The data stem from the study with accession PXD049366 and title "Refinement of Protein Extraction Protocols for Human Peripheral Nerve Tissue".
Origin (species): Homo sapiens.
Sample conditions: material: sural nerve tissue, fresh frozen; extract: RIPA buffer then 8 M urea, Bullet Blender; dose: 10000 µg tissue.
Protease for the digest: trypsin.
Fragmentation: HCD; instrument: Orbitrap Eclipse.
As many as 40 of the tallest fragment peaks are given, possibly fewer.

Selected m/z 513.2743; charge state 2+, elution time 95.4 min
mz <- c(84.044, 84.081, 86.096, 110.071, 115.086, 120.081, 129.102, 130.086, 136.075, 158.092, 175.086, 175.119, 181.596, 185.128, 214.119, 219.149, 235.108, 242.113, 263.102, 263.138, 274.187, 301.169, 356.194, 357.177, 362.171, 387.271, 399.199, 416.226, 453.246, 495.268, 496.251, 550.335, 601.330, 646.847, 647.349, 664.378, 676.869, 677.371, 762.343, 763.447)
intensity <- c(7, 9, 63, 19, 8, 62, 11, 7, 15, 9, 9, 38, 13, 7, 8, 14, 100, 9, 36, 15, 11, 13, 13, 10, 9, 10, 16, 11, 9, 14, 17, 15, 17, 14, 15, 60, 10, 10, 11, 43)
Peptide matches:
- DFVNYLVR [0.99]
Mods: none; Molecular formula: C48H72N12O13; Calculated mass: 1024.5342 Da; Precursor error: -0.1 ppm; Intensity explained: 63%; Bond coverage: 6 of 7; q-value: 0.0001; From protein: ATP-dependent RNA helicase A (DHX9, Q08211)
What each peak is: 86.096 is imm. L/I, 120.081 is imm. F, 136.075 is imm. Y, 158.092 is y_1-NH3+, 175.119 is y_1+, 214.119 is internal-VN, 235.108 is a_2+, 263.102 is b_2+, 274.187 is y_2+, 362.171 is b_3+, 387.271 is y_3+, 550.335 is y_4+, 647.349 is y_5-NH3+, 664.378 is y_5+, 763.447 is y_6+